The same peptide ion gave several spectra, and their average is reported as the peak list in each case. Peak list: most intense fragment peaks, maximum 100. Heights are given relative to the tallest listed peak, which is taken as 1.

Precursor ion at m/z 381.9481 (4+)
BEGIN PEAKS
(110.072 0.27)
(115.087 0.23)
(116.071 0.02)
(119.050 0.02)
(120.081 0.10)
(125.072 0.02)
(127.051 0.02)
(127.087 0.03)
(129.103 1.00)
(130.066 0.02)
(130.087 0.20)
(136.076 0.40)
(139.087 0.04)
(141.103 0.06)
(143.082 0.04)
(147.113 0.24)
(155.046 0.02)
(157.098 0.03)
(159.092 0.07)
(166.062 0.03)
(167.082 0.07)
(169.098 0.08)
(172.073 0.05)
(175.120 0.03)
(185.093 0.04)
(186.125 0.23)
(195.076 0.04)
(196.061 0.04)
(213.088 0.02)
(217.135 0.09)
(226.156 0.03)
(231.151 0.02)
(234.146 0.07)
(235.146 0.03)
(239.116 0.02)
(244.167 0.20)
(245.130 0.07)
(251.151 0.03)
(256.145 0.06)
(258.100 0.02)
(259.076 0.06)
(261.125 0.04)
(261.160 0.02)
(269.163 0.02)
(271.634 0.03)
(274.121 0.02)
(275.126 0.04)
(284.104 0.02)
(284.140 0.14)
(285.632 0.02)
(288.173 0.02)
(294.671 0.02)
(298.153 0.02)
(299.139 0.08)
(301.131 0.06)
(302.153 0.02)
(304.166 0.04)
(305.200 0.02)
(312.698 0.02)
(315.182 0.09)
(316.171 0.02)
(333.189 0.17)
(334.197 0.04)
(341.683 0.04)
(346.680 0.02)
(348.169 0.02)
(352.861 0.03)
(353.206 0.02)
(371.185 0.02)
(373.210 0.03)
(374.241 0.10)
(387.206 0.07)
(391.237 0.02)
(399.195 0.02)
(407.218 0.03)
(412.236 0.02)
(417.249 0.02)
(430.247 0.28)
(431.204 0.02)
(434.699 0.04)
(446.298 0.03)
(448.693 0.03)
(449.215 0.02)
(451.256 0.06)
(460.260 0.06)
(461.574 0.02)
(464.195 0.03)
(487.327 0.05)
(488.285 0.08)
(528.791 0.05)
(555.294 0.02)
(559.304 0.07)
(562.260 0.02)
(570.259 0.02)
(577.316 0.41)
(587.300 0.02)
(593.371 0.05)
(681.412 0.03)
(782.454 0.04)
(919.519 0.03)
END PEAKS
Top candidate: VY[Carbamyl]YHHTGHIGGIK 0.99
Formula: C70H101N21O18 | Calculated mass: 1523.7633 Da | Species: Escherichia coli | Residues the ladder does not order: V1-Y2, G10-I12
Matched peaks: 129.103 y_1-H2O; 136.076 Y immonium; 110.072 H immonium; 147.113 y_1; 130.087 y_1-NH3; 244.167 y_5 2+; 374.241 y_4; 460.260 y_9 2+; 451.256 y_9-H2O 2+; 487.327 y_5; 528.791 y_10 2+; 782.454 y_8; 919.519 y_9; 352.861 y_10 3+; 681.412 y_7; 407.218 y_11 3+; 312.698 y_6 2+

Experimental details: The sample was sourced from Escherichia coli. Fragmentation type: HCD.